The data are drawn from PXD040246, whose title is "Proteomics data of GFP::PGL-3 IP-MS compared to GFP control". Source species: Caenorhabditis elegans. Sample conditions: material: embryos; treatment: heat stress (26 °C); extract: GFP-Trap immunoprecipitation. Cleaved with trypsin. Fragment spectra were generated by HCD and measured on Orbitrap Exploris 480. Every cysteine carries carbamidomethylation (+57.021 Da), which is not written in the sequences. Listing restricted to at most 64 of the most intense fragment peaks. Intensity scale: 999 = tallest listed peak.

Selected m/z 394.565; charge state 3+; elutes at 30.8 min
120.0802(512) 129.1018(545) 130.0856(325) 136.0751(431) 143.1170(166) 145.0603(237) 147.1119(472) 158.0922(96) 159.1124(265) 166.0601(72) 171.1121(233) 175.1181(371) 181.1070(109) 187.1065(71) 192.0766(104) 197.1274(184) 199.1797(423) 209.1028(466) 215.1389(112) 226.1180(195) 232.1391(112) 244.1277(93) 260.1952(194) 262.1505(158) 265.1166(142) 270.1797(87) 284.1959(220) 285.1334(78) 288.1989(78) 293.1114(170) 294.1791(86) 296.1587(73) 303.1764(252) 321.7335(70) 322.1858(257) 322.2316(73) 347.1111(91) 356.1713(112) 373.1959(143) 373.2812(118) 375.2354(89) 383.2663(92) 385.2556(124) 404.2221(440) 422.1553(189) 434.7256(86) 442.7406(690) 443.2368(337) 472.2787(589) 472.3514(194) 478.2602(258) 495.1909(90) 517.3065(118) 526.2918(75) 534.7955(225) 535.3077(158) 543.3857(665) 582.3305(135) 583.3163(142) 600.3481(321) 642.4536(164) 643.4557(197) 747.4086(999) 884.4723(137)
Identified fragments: 175.12 y1, 262.15 y2, 375.24 y3, 472.28 y4, 600.35 y5, 747.41 y6, 884.47 y7, 442.74 y7 2+, 478.26 y8 2+, 534.80 y9 2+, 582.33 b5, 404.22 b7 2+, 158.09 y1-NH3, 583.32 y5-NH3, 526.29 y9-NH3 2+, 199.18 a2, 322.19 int. LAH, 356.17 int. AHF, 120.08 imm. F
Top candidate: ILAHFQPISR, probability 99%
PTMs: none; Elemental formula: C55H88N16O13; Share of listed intensity explained: 42%; Bond coverage: 9 of 9; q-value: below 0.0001; Source protein: EF-hand domain-containing protein (chpf-1, Q23643); Organism: Caenorhabditis elegans; Order not shown by the fragments: none